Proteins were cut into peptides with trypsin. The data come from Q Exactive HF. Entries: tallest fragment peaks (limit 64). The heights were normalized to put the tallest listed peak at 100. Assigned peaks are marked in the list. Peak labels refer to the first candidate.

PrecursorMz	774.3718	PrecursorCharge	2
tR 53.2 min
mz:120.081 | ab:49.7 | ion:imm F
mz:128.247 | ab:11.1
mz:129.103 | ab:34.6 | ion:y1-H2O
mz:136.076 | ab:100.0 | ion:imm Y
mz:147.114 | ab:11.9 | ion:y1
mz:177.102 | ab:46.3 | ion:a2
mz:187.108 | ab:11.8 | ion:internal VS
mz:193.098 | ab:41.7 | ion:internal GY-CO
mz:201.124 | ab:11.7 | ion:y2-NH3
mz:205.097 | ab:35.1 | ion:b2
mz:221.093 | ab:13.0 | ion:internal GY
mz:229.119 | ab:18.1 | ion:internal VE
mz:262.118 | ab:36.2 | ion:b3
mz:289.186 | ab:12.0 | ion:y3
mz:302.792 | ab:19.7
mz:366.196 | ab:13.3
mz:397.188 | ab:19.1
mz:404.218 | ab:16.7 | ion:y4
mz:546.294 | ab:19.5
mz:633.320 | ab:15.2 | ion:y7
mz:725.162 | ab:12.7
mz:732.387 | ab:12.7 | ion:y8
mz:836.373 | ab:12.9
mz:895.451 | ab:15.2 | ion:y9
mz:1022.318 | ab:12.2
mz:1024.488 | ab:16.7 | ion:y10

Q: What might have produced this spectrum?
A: GFGYVEYVSAADAAK, very high

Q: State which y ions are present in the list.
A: y1, y3, y4, y7, y8, y9 and y10.

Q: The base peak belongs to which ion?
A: The signal at m/z 136.076 corresponds to imm Y, namely the immonium ion of tyrosine.